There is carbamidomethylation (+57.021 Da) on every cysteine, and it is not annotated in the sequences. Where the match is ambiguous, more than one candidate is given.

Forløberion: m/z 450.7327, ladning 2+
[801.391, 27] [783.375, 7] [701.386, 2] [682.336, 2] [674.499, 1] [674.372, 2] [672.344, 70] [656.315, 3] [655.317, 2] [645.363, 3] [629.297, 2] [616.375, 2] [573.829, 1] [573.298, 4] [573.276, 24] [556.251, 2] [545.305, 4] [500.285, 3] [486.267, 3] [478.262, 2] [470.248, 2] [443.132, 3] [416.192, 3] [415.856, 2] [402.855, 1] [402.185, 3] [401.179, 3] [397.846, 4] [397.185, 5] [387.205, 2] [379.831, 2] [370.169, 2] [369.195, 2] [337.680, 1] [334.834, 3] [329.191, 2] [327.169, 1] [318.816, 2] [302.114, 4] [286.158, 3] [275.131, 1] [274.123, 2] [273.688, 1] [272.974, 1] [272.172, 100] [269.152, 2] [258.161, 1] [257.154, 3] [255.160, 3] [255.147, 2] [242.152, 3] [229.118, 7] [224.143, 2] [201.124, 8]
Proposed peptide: VEVWDPR
Match confidence: 99%
Elemental formula: C41H61N11O12
Intensity explained: 75%
Cleavages seen: 5 of 6
Protein: Stalk cross-band protein StpC (stpC, A0A0H3CAU4)
Position in protein: 147-153
Observed mass: 899.451 Da
Annotation: a2 = 201.124, b2 = 229.118, y2-NH3 = 255.147, internal VW-CO = 258.161, y2 = 272.172, internal VW = 286.158, internal WD = 302.114, y3-H2O = 369.195, y3-NH3 = 370.169, y3 = 387.205, internal VWD = 401.179, y4-NH3 = 556.251, y4 = 573.276, b5 = 629.297, y5-NH3 = 655.317, y5 = 672.344, y6-H2O = 783.375, y6 = 801.391

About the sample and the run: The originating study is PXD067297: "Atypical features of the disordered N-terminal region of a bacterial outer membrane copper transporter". The sample comes from Caulobacter vibrioides NA1000. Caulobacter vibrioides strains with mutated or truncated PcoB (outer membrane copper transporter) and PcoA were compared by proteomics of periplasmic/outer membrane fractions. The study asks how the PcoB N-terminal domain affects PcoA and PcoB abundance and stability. Conditions of this sample: strain: NA1000; medium: PYE. For digestion, trypsin was used. What were the spectra measured on? timsTOF Pro.